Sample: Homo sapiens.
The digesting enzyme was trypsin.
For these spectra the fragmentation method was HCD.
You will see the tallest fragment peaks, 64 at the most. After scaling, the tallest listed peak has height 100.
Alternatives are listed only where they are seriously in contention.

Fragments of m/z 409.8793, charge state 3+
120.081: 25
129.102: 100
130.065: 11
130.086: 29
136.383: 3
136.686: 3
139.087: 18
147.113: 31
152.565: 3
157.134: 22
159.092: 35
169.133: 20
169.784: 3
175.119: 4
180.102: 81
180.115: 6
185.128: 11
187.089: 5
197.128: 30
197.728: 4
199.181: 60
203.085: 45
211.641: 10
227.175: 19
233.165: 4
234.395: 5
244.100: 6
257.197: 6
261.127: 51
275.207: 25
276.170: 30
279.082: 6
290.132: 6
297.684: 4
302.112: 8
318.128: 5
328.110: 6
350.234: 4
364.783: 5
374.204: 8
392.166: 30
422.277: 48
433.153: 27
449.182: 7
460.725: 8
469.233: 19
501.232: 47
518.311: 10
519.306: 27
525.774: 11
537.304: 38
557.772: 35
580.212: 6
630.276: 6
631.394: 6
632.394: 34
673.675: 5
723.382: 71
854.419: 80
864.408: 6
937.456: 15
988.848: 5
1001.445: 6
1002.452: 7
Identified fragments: 147.113 = y1 +K; 275.207 = y2 +K; 422.277 = y3 +F; 211.641 = y3++; 537.304 = y4 +D; 723.382 = y5 +W; 854.419 = y6 +M; 1001.445 = y7 +M[Oxidation]; 501.232 = y7++; 557.772 = y8++ +L; 227.175 = b2 +IL; 374.204 = b3 +M[Oxidation]; 129.102 = y1-H2O; 130.086 = y1-NH3; 257.197 = y2-H2O; 937.456 = y7-CH4SO; 469.233 = y7-CH4SO++; 525.774 = y8-CH4SO++; 199.181 = a2; 261.127 = LM[Oxidation] internal; 276.170 = FK internal; 279.082 = M[Oxidation]M internal; 290.132 = MW-CO internal; 302.112 = WD internal; 318.128 = MW internal; 392.166 = LM[Oxidation]M internal; 433.153 = MWD internal; 449.182 = WDF internal; 120.081 = imm F; 159.092 = imm W; 1002.452 = y7 isotope
Likeliest peptide: ILM[Oxidation]MWDFKK
Chance of being right: 0.98
Not ruled out: none close
Protein: Protein associated with UVRAG as autophagy enhancer (RUBCNL, Q9H714) | Measured neutral mass: 1226.616 Da